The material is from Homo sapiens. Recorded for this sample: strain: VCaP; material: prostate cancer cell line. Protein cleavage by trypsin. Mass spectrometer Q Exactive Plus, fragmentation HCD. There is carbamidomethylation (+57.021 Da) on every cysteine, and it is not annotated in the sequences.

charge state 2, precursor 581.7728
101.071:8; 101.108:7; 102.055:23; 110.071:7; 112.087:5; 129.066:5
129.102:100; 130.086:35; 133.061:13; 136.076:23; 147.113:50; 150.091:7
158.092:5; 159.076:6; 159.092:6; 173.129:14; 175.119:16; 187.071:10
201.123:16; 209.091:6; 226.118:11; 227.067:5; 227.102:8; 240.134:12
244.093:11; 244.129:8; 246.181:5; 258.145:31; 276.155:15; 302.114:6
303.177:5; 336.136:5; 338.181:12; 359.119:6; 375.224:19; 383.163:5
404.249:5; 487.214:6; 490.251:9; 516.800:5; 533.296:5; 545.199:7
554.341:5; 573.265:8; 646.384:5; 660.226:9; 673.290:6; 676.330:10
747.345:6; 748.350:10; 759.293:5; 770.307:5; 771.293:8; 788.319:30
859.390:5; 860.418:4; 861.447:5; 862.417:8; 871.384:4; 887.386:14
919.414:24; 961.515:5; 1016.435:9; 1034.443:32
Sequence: KN[+0.9840]GGEWDVEK (firm)
PTMs: deamidation on N2; Calculated mass: 1161.5302 Da; Mass error: +0.7 ppm; Share of listed intensity explained: 66%; Backbone bonds with an ion: 7 of 9; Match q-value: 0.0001; Species: Homo sapiens; Order not fixed by the main ion series: G3-E5
Peak identities: 147.113: y1 | 276.155: y2 | 375.224: y3 | 490.251: y4 | 676.330: y5 | 919.414: y8 | 1034.443: y9 | 244.129: b2 | 487.214: b5 | 673.290: b6 | 788.319: b7 | 887.386: b8 | 1016.435: b9 | 129.102: y1-H2O | 130.086: y1-NH3 | 258.145: y2-H2O | 226.118: b2-H2O | 227.102: b2-NH3 | 770.307: b7-H2O | 771.293: b7-NH3 | 101.108: a1 | 859.390: a8 | 573.265: parent-NH3 2+ | 159.076: internal GE-CO | 187.071: internal GE | 244.093: internal GGE | 302.114: internal WD | 359.119: internal N[+0.9840]GGE | 102.055: immonium E | 159.092: immonium W